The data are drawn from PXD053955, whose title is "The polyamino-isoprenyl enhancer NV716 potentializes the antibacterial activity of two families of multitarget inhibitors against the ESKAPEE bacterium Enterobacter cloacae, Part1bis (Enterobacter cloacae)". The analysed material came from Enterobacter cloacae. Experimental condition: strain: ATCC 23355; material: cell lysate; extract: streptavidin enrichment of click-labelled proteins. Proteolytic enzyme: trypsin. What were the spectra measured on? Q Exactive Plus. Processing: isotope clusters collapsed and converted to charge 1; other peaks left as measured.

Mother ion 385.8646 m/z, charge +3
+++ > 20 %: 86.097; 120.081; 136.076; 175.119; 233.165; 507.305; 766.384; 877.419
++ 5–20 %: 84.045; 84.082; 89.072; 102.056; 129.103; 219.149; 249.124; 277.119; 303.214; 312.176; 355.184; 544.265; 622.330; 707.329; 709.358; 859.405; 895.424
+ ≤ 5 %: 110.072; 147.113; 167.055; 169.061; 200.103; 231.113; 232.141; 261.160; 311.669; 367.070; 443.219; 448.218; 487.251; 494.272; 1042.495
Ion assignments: 175.119 = y_1, 303.214 = y_2, 507.305 = y_4, 622.330 = y_5, 311.669 = y_5²⁺, 709.358 = y_6, 355.184 = y_6²⁺, 766.384 = y_7, 895.424 = y_8, 448.218 = y_8²⁺, 1042.495 = y_9, 261.160 = b_2, 877.419 = y_8-H2O, 233.165 = a_2, 249.124 = FE-CO internal, 277.119 = FE internal, 84.045 = immonium E-H2O, 84.082 = immonium K-NH3, 86.097 = immonium L/I, 102.056 = immonium E, 120.081 = immonium F
Matches:
- LFEGSDGFKR (confidence 99%)
Monoisotopic mass: 1154.5720 Da
Precursor mass error: -0.0 ppm
Observed mass: 1154.572 Da